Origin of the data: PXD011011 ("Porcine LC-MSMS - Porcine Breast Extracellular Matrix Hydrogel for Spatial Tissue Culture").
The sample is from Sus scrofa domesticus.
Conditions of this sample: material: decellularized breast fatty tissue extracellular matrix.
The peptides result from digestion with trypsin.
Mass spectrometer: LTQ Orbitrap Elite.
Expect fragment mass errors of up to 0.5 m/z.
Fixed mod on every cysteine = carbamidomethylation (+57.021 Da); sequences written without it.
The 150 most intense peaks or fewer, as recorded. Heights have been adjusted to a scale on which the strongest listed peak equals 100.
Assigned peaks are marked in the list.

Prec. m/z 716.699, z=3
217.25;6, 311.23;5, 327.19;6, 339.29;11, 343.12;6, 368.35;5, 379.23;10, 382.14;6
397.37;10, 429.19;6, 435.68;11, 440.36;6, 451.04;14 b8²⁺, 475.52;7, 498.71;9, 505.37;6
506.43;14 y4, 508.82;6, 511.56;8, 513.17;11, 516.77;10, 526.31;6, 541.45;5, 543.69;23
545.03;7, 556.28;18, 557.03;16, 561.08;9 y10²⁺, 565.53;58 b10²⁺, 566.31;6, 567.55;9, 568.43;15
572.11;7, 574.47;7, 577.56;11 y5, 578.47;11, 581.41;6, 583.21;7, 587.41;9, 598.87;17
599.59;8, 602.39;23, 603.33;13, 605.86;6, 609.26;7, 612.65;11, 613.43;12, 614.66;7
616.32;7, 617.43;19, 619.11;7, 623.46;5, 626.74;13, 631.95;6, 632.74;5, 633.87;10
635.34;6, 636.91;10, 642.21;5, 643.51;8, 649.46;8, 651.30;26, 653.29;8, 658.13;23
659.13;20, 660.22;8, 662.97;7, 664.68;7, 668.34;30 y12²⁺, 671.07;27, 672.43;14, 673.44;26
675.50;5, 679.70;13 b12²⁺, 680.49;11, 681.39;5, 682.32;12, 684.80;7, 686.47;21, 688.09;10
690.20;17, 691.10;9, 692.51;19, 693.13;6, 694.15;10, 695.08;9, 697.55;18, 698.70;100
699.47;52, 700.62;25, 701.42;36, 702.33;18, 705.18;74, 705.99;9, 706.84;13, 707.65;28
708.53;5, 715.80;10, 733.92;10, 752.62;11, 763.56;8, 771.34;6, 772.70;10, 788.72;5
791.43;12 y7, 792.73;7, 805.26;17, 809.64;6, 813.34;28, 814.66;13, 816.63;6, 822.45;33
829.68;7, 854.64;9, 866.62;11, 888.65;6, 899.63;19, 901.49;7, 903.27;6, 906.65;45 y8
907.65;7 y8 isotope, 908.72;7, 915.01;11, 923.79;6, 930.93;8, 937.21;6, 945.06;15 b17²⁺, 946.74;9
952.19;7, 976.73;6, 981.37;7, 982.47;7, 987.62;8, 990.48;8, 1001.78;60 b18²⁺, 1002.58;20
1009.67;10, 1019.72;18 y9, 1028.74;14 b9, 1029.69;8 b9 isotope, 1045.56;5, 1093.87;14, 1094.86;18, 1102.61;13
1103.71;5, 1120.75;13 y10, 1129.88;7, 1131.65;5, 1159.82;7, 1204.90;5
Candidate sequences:
1) RDAEEVISQTIDTIADMIK	confident, 99%
Mods: none | Theoretical neutral mass: 2147.0780 Da | Intensity explained: 17% | Backbone bonds with an ion: 10 of 18 | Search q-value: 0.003 | Protein: Collagen alpha-1(VI) chain (LOC100623720, A0A8D1S3E5) | Species: Sus scrofa | Measured neutral mass: 2147.075 Da